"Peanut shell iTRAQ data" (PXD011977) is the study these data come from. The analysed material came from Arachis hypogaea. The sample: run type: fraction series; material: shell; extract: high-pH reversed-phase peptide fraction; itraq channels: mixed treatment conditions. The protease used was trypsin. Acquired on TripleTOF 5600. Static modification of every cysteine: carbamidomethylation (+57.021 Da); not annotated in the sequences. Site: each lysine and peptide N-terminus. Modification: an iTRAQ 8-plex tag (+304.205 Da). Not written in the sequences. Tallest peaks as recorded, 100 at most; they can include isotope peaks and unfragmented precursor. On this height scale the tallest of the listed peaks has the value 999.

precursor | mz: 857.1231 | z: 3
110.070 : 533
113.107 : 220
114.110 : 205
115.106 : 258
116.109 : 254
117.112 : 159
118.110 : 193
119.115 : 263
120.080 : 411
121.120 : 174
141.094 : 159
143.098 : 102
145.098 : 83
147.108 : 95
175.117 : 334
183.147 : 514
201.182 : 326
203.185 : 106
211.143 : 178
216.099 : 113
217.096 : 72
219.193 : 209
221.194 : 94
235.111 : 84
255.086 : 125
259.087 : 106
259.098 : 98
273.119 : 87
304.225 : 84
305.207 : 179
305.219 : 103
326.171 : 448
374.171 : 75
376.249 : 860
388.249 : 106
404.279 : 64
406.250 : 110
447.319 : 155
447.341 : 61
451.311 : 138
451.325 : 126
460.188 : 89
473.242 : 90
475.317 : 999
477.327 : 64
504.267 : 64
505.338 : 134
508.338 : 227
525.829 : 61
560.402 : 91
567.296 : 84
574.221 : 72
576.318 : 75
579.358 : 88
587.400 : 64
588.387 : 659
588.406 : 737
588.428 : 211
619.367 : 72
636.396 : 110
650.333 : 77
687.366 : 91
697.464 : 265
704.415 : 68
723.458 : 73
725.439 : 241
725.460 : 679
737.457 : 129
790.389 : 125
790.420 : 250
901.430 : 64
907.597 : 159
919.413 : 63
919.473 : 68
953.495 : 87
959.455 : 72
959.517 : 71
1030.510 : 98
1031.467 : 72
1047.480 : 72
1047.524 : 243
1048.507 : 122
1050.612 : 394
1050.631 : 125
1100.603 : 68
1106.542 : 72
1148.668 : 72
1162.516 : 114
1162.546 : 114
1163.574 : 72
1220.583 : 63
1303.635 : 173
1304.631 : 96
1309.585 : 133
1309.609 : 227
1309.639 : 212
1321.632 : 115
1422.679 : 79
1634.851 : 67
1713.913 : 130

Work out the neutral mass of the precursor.
2568.347 Da, which is the difference m/z − 1.00728 multiplied by 3.

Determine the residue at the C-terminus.
R, arginine.

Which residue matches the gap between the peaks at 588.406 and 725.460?
A residue mass of 137.059, that of histidine (H), matches the observed gap of 137.054.

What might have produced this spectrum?
AVLHPIDPLFDQESQALTDR
Probability: 0.99

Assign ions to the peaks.
y1 175.117 | y4 504.267 | y7 790.420 | y9 1047.524 | y10 1162.546 | y11 1309.609 | y12 1422.679 | b1 376.249 | b2 475.317 | b3 588.406 | b4 725.460 | b7 1050.631 | b10(2+) 704.415 | y2-NH3 273.119 | y3-NH3 374.171 | y8-H2O 901.430 | a2 447.319 | a3 560.402 | a4 697.464 | internal-PID 326.171 | internal-DPLF 473.242 | immonium H 110.070 | reporter ion 113.107 | reporter ion 114.110 | reporter ion 115.106 | reporter ion 116.109 | reporter ion 117.112 | reporter ion 118.110 | reporter ion 119.115 | reporter ion 121.120

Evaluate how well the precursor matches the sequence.
The theoretical m/z is 857.1236, which gives an error of -0.6 ppm.

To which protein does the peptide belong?
Mitochondrial Rho GTPase (Ahy_A06g026511, A0A445CKN2), residues 175 to 194; number of other genes with the same peptide: 1.